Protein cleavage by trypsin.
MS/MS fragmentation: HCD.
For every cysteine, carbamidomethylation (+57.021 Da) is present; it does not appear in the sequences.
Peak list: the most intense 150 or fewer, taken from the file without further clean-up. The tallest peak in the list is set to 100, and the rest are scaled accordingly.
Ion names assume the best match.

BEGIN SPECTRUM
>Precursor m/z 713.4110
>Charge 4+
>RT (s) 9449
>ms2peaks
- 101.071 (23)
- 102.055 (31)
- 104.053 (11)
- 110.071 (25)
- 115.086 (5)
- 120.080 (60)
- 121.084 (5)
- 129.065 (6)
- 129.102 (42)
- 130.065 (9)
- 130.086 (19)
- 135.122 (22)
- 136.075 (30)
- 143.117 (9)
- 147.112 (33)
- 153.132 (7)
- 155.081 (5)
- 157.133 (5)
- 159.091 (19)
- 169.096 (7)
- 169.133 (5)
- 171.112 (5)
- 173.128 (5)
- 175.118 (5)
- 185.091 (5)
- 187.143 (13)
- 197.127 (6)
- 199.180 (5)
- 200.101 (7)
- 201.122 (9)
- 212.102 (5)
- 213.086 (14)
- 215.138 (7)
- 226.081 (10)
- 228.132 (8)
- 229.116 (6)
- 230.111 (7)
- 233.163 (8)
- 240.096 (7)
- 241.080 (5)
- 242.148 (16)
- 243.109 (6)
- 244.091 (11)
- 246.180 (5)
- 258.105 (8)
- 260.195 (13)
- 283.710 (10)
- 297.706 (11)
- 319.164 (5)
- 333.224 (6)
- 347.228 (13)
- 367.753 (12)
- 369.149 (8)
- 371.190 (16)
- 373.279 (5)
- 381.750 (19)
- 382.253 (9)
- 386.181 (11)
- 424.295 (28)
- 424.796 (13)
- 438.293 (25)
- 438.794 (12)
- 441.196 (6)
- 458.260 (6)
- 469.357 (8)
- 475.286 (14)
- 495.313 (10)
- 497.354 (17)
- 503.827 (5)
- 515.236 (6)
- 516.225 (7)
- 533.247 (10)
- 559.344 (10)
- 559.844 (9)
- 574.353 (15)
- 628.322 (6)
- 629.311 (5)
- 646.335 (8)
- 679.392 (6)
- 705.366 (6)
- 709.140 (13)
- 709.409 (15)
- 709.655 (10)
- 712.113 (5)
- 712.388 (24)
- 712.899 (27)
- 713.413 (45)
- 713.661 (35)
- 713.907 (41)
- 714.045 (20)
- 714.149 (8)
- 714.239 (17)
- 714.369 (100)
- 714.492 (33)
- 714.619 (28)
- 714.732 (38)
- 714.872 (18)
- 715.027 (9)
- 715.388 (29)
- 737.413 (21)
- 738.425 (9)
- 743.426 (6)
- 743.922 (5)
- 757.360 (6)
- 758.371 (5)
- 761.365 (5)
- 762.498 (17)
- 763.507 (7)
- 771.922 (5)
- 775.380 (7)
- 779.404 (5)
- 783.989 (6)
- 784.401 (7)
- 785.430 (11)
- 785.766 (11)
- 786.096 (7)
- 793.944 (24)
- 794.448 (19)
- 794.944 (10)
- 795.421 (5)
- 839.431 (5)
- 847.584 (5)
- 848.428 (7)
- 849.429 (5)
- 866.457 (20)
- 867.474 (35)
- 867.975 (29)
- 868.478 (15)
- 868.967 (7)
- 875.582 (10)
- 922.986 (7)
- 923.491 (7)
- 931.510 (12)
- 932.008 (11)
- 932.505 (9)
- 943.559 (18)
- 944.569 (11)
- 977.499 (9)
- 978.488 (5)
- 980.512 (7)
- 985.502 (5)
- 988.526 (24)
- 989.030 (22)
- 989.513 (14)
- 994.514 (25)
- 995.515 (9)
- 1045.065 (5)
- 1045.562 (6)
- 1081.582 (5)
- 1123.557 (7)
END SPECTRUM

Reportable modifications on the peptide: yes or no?
No modification to report.

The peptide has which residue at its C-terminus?
Lysine (K)

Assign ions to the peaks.
y1 +K = 147.112, y2 +L = 260.195, y3 +L = 373.279, y3^2 = 187.143, y12^2 = 679.392, y13^2 +Q = 743.426, y14^2 +T = 793.944, y15^2 +F = 867.474, y16^2 +Q = 931.510, y17^2 +N = 988.526, y18^2 +I = 1045.065, y21^3 +PPA = 785.430, b4 = 497.354, b5^2 +P = 297.706, b7 +PA = 762.498, b7^2 = 381.750, b8 +I = 875.582, b8^2 = 438.293, b9^2 +N = 495.313, b10^2 +Q = 559.344, y1-H2O = 129.102, y1-NH3 = 130.086, y16-NH3^2 = 922.986, a4 = 469.357, a8 = 847.584, precursor^4 = 713.413, Imm-Q = 101.071, Imm-F = 120.080, Imm-F M+1 = 121.084, b7^2 M+1 = 382.253, b8^2 M+1 = 438.794, b10^2 M+1 = 559.844, precursor^4 M+1 = 713.661, precursor^4 M+2 = 713.907, y13^2 M+1 = 743.922, b7 M+1 = 763.507, y21^3 M+1 = 785.766, y21^3 M+2 = 786.096, y14^2 M+1 = 794.448, y14^2 M+2 = 794.944, y15^2 M+1 = 867.975, y15^2 M+2 = 868.478, y16-NH3^2 M+1 = 923.491, y16^2 M+1 = 932.008, y16^2 M+2 = 932.505, y17^2 M+1 = 989.030, y18^2 M+1 = 1045.562

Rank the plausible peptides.
RLKVPPAINQFTQALDRQTATQLLK - 99%

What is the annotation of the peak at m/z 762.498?
Ion: b7. m/z: 762.498. Corresponds to the first 7 residues (RLKVPPA), charge 1+.